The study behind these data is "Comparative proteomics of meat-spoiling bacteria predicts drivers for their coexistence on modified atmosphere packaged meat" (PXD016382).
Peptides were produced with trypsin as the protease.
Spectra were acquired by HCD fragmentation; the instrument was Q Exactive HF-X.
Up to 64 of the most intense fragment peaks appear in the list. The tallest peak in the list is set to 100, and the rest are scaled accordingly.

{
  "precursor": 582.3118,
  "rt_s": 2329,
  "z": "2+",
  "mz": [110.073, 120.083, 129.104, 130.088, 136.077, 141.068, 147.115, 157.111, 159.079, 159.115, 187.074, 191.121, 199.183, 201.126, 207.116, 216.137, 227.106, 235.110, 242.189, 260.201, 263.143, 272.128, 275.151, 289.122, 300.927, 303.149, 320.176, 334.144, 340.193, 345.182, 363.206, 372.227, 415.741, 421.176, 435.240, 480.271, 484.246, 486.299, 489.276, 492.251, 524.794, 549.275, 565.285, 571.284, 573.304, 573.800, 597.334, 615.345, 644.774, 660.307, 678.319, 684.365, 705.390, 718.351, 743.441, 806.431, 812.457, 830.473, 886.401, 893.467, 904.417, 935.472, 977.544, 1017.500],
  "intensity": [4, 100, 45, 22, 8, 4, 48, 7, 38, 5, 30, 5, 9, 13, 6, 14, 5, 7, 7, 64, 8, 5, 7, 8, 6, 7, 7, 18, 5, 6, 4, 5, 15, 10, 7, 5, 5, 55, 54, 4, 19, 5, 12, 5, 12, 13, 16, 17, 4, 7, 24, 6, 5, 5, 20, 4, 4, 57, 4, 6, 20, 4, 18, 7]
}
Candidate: DAFSKEPELK
Estimated confidence: confident
PTMs: none
Chemical formula: C52H82N12O18
Precursor error: +18.9 ppm
Matched intensity: 84%
Bond coverage: 8 of 9
Protein: 6-phosphogluconate dehydrogenase, decarboxylating (gndA, A0A1D2LDY5)
Residues: 378-387
Peak labels:
120.083 imm(F)
129.104 y1-18
130.088 y1-17
147.115 y1
159.079 a2
187.074 b2
207.116 int FS-28
216.137 int SK
227.106 int EP
235.110 int FS
242.189 y2-18
260.201 y2
334.144 b3
340.193 int PEL
345.182 int SKE
363.206 int FSK
372.227 y6^2
415.741 y7^2
421.176 b4
480.271 y8-18^2
484.246 int KEPE
486.299 y4
489.276 y8^2
492.251 int FSKE
524.794 y9^2
549.275 b5
573.304 prec-18^2
573.800 prec-17^2
597.334 y5-18
615.345 y5
660.307 b6-18
678.319 b6
743.441 y6
812.457 y7-18
830.473 y7
886.401 b8-18
904.417 b8
977.544 y8
1017.500 b9